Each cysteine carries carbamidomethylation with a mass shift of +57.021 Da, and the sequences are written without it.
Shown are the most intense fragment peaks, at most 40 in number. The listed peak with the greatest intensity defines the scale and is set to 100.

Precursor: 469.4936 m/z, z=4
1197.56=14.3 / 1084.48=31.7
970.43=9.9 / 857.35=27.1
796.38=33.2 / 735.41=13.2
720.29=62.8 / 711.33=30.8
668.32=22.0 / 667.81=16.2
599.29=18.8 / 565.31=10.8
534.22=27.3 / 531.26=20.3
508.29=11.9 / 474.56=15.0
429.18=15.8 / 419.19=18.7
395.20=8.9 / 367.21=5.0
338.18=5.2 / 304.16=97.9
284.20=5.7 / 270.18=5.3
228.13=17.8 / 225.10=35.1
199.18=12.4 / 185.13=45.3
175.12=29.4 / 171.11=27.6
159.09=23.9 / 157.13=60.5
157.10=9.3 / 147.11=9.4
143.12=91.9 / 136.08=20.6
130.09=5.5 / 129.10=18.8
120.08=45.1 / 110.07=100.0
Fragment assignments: 175.12 [y1 +R]; 304.16 [y2 +E]; 419.19 [y3 +D]; 534.22 [y4 +D]; 720.29 [y5 +W]; 857.35 [y6 +H]; 429.18 [y6++]; 970.43 [y7 +L]; 1084.48 [y8 +N]; 1197.56 [y9 +I]; 599.29 [y9++]; 667.81 [y10++ +H]; 711.33 [y11++ +S]; 474.56 [y11+++]; 796.38 [y13++ +GL]; 531.26 [y13+++]; 185.13 [b2 +LA]; 284.20 [b3 +V]; 157.13 [a2]; 129.10 [internal-VG-CO]; 143.12 [internal-AV-CO]; 157.10 [internal-VG]; 171.11 [internal-AV]; 225.10 [internal-SH]; 228.13 [internal-IN]; 270.18 [internal-VGL]; 338.18 [internal-LSH]; 395.20 [internal-GLSH]; 110.07 [imm H]; 159.09 [imm W]; 668.32 [y10++ 13C]
First choice: LAVGLSHINLHWDDER
Confidence: very strong
Other contenders: none in contention
Modified residues: none | Formula: C83H127N25O25 | Precursor error: +1.0 ppm | Intensity explained: 88% | Cleavages seen: 13 of 15

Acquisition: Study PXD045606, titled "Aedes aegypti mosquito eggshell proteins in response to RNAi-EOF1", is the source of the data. This sample is of Aedes aegypti aegypti origin. The sample: material: eggshell from mature ovarian follicles; extract: 6 M guanidine hydrochloride extraction, gel band; time: 4 days after blood meal. Digested with trypsin. Spectrometer: Q Exactive Plus.